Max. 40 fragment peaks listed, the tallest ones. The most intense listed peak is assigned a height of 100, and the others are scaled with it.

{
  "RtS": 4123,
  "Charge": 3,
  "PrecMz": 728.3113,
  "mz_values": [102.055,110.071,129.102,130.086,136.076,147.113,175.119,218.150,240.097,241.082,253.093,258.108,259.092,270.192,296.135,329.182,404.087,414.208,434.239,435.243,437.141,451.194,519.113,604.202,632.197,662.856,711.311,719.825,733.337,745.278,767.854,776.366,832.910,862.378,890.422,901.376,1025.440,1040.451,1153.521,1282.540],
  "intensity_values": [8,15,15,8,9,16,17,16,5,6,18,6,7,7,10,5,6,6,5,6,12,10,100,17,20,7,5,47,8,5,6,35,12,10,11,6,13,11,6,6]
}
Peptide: HDC[Trioxidation]DLLREQYEEEQEAK
Posterior probability: 0.90
Formula: C88H135N25O38S
Precursor mass error: +0.0 ppm
Explained intensity: 86%
Backbone bonds with an ion: 11 of 16
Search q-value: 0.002
Order not shown by the fragments: H1-D2, E8-Q9, E12-E15
Annotation: 102.055 is Imm-E | 110.071 is Imm-H | 129.102 is y1-H2O | 130.086 is y1-NH3 | 136.076 is Imm-Y | 147.113 is y1 | 218.150 is y2 | 240.097 is internal EQ-H2O | 241.082 is internal EE-H2O | 253.093 is b2 | 258.108 is internal EQ | 259.092 is internal EE | 270.192 is internal LR | 329.182 is y3-H2O | 404.087 is b3 | 414.208 is internal REQ | 451.194 is b7++ | 519.113 is b4 | 604.202 is a5 | 632.197 is b5 | 711.311 is y11-NH3++ | 719.825 is y11++ | 733.337 is y6 | 745.278 is b6 | 767.854 is y12-NH3++ | 776.366 is y12++ | 832.910 is y13++ | 862.378 is y7 | 890.422 is y14++ | 901.376 is b7 | 1025.440 is y8 | 1282.540 is y10

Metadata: The sample comes from Mus musculus. Conditions of this sample: genotype: wild type; material: skeletal muscle; extract: integral membrane fraction (carbonate-extracted); time: adult. The proteins had been digested by trypsin.